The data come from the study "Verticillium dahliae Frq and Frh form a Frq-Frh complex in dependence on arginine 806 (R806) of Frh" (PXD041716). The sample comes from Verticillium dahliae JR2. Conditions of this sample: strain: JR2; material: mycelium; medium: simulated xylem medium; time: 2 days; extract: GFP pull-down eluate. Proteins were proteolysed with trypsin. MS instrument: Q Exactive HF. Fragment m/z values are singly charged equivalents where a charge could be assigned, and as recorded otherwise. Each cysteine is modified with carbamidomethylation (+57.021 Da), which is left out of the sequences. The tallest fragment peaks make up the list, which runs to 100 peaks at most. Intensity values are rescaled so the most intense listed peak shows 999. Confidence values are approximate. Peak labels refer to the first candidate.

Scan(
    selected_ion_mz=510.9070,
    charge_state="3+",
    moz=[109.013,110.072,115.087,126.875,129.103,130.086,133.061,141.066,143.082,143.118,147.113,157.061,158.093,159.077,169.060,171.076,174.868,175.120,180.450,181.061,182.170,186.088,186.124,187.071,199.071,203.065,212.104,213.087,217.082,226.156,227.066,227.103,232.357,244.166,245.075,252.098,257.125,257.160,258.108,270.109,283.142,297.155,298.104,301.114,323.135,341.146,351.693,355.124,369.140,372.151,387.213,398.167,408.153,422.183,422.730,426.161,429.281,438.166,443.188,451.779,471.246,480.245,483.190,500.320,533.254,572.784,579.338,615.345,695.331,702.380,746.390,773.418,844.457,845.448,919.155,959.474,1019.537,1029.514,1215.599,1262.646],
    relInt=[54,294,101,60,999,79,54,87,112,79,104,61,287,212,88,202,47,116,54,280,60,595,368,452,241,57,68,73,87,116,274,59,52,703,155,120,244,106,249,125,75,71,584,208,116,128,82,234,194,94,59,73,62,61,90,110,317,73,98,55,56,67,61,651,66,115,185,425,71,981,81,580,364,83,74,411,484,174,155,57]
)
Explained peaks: 115.09 -> int. AA-CO; 129.10 -> y1-H2O+; 130.09 -> y1-NH3+; 141.07 -> int. AS-H2O; 143.08 -> int. AA; 147.11 -> y1+; 158.09 -> int. AN-CO; 159.08 -> int. AS; 186.09 -> int. AN; 186.12 -> int. GK; 187.07 -> int. DA; 203.07 -> int. SD; 217.08 -> a2+; 226.16 -> y2-H2O+; 227.07 -> b2-H2O+; 244.17 -> y2+; 245.08 -> b2+; 257.13 -> int. AAN; 257.16 -> int. AGK; 258.11 -> int. DAA; 298.10 -> b3-H2O+; 301.11 -> int. NAD; 351.69 -> y7++; 369.14 -> b4-H2O+; 372.15 -> int. DAAN; 387.21 -> y8++; 422.73 -> y9++; 429.28 -> y4+; 471.25 -> y10-H2O++; 480.25 -> y10++; 483.19 -> b5-H2O+; 500.32 -> y5+; 572.78 -> y12++; 615.35 -> y6+; 702.38 -> y7+; 773.42 -> y8+; 844.46 -> y9+; 959.47 -> y10+; 1215.60 -> y13+
Best hit: EDAANADAASDAGKPK
Match confidence: 99%
Mods: none; Chemical formula: C61H99N19O27; Mass error: +2.2 ppm; Backbone bonds with an ion: 12 of 15; Neutral mass: 1529.699 Da; Order not shown by the fragments: E1-D2, N5-A6, G13-K14